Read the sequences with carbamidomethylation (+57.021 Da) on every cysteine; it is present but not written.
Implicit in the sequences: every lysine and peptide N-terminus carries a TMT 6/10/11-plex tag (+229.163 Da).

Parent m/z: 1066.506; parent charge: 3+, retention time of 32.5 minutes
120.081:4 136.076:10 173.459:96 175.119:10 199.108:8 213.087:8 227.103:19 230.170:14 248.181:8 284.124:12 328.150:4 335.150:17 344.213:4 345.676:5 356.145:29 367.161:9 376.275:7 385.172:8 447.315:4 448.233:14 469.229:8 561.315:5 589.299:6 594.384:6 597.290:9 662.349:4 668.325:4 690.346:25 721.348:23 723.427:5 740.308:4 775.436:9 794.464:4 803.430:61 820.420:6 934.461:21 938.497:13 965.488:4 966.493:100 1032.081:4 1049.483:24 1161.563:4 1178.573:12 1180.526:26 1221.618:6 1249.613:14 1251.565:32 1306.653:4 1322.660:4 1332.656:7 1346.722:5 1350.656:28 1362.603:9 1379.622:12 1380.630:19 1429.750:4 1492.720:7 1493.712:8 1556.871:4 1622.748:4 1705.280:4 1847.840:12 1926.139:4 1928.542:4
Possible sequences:
1) NMNTLYPDATPEELQAMDNVCIICR, 99%
Modifications: only the fixed ones
Chemical formula: C131[13C]4H218N35[15N]O45S4
Monoisotopic mass: 3196.4864 Da
Share of listed intensity explained: 77%
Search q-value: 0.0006
Precursor neutral mass: 3196.496 Da
Order taken from the database: M2-N3, P7-D8, P11-E13
Assignments:
120.081 4 ?
136.076 10 Imm-Y
173.459 96 ?
175.119 10 y1
199.108 8 internal TP
213.087 8 internal PD
227.103 19 internal PE
230.170 14 intact tag
248.181 8 ?
284.124 12 internal PDA
328.150 4 internal TPE
335.150 17 y2
344.213 4 b1
345.676 5 ?
356.145 29 internal PEE
367.161 9 ?
376.275 7 ?
385.172 8 internal PDAT
447.315 4 ?
448.233 14 y3
469.229 8 internal PEEL
561.315 5 y4
589.299 6 b3
594.384 6 ?
597.290 9 internal PEELQ
662.349 4 a4
668.325 4 internal PEELQA
690.346 25 b4
721.348 23 y5
723.427 5 ?
740.308 4 ?
775.436 9 a5
794.464 4 ?
803.430 61 b5
820.420 6 y6
934.461 21 y7
938.497 13 a6
965.488 4 ?
966.493 100 b6
1032.081 4 ?
1049.483 24 y8
1161.563 4 ?
1178.573 12 b8
1180.526 26 y9
1221.618 6 a9
1249.613 14 b9
1251.565 32 y10
1306.653 4 ?
1322.660 4 a10
1332.656 7 b10-H2O
1346.722 5 ?
1350.656 28 b10
1362.603 9 y11-NH3
1379.622 12 y11
1380.630 19 y11 isotope
1429.750 4 ?
1492.720 7 y12
1493.712 8 y12 isotope
1556.871 4 ?
1622.748 4 ?
1705.280 4 ?
1847.840 12 y15
1926.139 4 ?
1928.542 4 ?

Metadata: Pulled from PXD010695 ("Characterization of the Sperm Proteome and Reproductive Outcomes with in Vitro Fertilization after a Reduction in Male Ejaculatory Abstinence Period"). Derived from Homo sapiens. The digest was prepared with trypsin. MS/MS on Orbitrap Fusion, fragmentation by HCD.